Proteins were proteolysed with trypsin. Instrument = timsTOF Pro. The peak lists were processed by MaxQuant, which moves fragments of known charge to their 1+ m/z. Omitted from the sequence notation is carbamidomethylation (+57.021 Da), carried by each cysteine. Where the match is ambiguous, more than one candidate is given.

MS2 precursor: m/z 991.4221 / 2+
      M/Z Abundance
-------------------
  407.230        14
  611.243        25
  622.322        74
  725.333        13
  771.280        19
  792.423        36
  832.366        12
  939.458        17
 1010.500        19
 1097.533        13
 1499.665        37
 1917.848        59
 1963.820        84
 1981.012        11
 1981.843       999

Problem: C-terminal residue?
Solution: Lysine, symbol K.

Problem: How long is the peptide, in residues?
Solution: The peptide is 17 residues long.

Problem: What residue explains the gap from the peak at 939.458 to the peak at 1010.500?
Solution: The gap is 71.042, which matches alanine (A), residue mass 71.037.

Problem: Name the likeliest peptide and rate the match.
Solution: FGDYQCNSAM[Oxidation]GISQM[Oxidation]LK (very high, 99%)

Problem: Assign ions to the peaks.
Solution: 1981.843: precursor, 622.322: y5, 1499.665: y13, 792.423: y7, 611.243: b5, 771.280: b6, 1010.500: y9, 939.458: y8, 407.230: y3, 1097.533: y10

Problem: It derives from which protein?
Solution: Arginine--tRNA ligase, cytoplasmic (Rars1, Q9D0I9), residues 110 to 126.